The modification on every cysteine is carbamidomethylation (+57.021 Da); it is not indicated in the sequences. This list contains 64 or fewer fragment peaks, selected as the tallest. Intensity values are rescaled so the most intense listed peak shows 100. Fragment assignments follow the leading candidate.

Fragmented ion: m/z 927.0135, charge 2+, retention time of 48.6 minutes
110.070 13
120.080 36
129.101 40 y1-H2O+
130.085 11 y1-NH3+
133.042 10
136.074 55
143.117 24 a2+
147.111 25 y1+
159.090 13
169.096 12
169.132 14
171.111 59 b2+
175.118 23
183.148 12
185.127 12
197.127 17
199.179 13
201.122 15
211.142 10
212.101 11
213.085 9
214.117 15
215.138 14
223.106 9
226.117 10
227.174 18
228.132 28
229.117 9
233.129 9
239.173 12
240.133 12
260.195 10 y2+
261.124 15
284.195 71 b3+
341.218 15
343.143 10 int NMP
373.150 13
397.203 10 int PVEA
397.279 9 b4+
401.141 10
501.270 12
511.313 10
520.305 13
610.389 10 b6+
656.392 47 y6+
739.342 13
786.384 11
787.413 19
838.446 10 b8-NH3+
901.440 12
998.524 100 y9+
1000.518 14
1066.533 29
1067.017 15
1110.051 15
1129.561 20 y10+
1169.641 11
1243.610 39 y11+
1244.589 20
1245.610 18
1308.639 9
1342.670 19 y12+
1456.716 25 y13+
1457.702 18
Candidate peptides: {"AVLLNVNMPNMPVEALK": "90%"}
Chemical formula: C82H141N21O23S2; Mass error: +9.4 ppm; Bond coverage: 10 of 16; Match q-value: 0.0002; Measured neutral mass: 1852.012 Da

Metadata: Sample conditions: organism: human gut metagenome; material: feces (ex vivo cultured gut microbiota). Proteins were digested with trypsin. The spectra come from Orbitrap Exploris 480, and fragmentation was by HCD.